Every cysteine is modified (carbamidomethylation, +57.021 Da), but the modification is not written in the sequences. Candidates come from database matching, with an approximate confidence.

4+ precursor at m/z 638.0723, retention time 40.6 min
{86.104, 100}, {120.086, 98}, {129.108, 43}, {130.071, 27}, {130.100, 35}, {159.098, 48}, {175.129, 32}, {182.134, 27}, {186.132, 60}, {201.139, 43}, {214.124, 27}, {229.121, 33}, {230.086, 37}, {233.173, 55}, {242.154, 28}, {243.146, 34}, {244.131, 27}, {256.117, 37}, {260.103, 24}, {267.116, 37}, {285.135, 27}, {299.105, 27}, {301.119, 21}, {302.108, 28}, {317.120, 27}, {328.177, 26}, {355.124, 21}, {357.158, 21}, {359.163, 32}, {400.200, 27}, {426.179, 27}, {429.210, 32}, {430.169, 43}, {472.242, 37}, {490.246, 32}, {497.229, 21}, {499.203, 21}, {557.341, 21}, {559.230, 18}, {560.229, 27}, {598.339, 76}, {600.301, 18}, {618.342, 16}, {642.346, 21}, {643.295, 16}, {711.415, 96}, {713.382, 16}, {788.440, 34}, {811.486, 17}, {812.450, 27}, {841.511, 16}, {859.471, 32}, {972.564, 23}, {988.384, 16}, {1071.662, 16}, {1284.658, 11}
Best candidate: NVWCANFNGGMQVVLAGIKDDLK
Certainty: 0.90
Other possibilities: none found
Mods: only the fixed ones
Error: +1.3 ppm
Bond coverage: 8 of 22
Precursor neutral mass: 2548.260 Da
Order not shown by the fragments: N1-W3, A5-V13, G17-I18, D20-K23
What each peak is: 490.246 y4, 618.342 y5, 788.440 y7, 859.471 y8, 972.564 y9, 1071.662 y10, 400.200 b3, 560.229 b4, 472.242 y4-H2O, 988.384 b8-H2O

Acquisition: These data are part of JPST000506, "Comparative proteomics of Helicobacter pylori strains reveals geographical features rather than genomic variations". Experimental condition: organism: Helicobacter pylori. The protein sample was treated with trypsin for digestion.